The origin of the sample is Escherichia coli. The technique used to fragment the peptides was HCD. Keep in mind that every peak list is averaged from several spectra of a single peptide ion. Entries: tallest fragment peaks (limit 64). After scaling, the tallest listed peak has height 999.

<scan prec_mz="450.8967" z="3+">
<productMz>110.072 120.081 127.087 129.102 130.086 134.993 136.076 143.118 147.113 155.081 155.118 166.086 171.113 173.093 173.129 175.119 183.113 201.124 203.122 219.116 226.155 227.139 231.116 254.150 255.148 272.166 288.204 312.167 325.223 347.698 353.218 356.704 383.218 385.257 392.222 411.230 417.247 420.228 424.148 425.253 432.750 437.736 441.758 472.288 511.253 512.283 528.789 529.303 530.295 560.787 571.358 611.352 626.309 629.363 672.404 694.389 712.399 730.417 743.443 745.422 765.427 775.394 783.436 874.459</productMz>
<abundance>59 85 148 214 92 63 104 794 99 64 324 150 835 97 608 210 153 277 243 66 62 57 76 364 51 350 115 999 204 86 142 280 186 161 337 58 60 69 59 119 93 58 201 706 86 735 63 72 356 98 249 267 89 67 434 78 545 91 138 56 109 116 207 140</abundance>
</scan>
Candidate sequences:
1) VMVM[+15.9949]VDDKELR (prob. 99%)
PTMs: oxidation on M4; Elemental formula: C56H99N15O19S2; Calculated mass: 1349.6683 Da; Explained intensity: 15%; Protein's organism: Escherichia coli; Residues the ladder does not order: D6-K8
Matched peaks: 512.28 is b5-CH4SO; 203.12 is a2; 175.12 is y1; 874.46 is y7; 775.39 is y6; 288.20 is y2; 560.79 is y9^2; 626.31 is y10^2; 511.25 is y8^2; 231.12 is b2; 528.79 is y9-CH4SO^2; 417.25 is y3; 437.74 is y7^2